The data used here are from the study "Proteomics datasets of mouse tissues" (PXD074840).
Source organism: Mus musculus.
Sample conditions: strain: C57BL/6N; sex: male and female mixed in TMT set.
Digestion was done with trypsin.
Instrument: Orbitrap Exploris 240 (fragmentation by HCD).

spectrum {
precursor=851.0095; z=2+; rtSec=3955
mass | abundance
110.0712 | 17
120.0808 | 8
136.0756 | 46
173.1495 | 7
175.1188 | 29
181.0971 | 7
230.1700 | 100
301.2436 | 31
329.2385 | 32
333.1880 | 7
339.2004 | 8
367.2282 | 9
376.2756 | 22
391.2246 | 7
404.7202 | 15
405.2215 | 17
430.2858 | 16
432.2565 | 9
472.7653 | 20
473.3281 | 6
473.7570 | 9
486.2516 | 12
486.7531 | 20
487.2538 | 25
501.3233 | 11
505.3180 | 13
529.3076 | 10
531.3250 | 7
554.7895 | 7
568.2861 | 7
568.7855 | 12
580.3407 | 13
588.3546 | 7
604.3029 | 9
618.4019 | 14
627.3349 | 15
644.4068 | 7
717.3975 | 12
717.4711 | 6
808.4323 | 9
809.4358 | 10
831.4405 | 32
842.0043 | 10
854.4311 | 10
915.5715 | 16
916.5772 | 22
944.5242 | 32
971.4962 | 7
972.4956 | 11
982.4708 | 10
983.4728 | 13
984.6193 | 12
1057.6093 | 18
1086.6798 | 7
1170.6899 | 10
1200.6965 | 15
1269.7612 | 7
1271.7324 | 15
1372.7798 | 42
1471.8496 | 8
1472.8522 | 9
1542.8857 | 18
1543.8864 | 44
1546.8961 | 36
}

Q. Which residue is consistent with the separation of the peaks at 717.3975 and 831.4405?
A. Delta = 114.0430; match: asparagine (N) (residue mass 114.0429).

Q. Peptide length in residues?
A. Length: 14 residues.

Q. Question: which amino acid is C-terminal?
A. Arginine, written R.

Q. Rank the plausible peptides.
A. {"(+229.16)-VTASENLLLVVASR": "secure"}

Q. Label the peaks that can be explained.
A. 175.1188 is y1, 230.1700 is whole tag, 301.2436 is a1, 329.2385 is b1, 333.1880 is y3, 430.2858 is b2, 432.2565 is y4, 473.3281 is a3, 501.3233 is b3, 531.3250 is y5, 588.3546 is b4, 644.4068 is y6, 717.3975 is b5, 831.4405 is b6, 842.0043 is parent-H2O++, 944.5242 is b7, 984.6193 is y9, 1057.6093 is b8, 1170.6899 is b9, 1200.6965 is y11, 1269.7612 is b10, 1271.7324 is y12, 1372.7798 is y13
Probably mixed in: (+229.16)-HVGGPMYYAASVGLPTVLEK(+229.16) (3+), giving 376.2756 is y1, 505.3180 is y2, 580.3407 is b4, 618.4019 is y3, 717.4711 is y4, 808.4323 is b6, 915.5715 is y6, 971.4962 is b7